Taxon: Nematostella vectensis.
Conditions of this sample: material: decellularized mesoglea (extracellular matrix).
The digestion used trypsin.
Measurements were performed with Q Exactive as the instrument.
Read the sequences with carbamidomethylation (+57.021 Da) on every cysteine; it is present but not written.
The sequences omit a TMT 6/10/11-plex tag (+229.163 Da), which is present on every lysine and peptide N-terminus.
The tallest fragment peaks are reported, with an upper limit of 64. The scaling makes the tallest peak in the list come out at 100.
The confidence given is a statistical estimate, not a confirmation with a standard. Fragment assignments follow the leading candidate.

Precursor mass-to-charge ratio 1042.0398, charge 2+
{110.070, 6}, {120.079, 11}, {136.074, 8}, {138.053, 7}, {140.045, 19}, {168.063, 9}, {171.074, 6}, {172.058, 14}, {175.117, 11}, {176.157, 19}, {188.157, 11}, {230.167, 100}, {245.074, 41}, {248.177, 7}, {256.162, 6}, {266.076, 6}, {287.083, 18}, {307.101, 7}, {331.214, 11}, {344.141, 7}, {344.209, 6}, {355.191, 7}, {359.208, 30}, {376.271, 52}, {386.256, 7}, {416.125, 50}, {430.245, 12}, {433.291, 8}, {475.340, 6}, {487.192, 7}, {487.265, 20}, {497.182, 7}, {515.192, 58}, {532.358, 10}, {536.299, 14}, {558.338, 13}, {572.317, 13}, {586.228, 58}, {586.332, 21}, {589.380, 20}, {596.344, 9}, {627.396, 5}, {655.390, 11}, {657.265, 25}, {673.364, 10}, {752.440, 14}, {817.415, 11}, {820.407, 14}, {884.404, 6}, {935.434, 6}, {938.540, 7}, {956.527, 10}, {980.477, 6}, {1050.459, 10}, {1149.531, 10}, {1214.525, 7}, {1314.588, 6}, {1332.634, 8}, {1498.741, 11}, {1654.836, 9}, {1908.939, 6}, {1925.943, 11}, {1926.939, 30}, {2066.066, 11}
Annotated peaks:
376.271 y(1) +K
475.340 y(2) +V
532.358 y(3) +G
589.380 y(4) +G
752.440 y(5) +Y
956.527 y(7) +GF
359.208 b(1) +E
430.245 b(2) +A
487.265 b(3) +G
586.332 b(4) +V
673.364 b(5) +S
817.415 b(7) +GS
980.477 b(8) +Y
331.214 a(1)
558.338 a(4)
120.079 F immonium
136.074 Y immonium
230.167 cleaved tag
First choice: EAGVSGSYFGFYGGVK
Confidence in the match: 0.99
Modified residues: only the fixed ones
Chemical formula: C92[13C]8H145N19[15N]2O27
Theoretical neutral mass: 2082.0828 Da
Mass error: -8.5 ppm
Explained intensity: 37%
Bonds covered: 13 of 15
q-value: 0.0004
From protein: MACPF domain-containing protein (NEMVEDRAFT_v1g204809, A7S0A0)
Organism: Nematostella vectensis